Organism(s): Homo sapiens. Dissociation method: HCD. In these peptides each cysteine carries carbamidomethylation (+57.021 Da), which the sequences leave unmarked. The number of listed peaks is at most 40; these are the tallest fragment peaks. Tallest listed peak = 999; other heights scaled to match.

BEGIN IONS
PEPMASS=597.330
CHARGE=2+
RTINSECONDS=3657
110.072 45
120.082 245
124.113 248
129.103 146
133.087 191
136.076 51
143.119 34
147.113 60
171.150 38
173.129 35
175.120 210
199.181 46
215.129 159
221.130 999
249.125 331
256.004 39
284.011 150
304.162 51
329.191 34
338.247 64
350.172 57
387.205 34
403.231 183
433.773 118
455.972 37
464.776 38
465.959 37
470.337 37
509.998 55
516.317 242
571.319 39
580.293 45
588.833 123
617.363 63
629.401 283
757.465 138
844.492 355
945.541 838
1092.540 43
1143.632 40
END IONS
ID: TFTSQLIVER
Chance of being right: 99%
PTMs: none
Chemical formula: C53H88N14O17
Matched intensity: 66%
Backbone bonds with an ion: 8 of 9
Measured neutral mass: 1192.645 Da
What each peak is: 175.12 -> y1 | 304.16 -> y2 | 403.23 -> y3 | 516.32 -> y4 | 629.40 -> y5 | 757.47 -> y6 | 844.49 -> y7 | 945.54 -> y8 | 249.13 -> b2 | 350.17 -> b3 | 221.13 -> a2 | 120.08 -> immonium F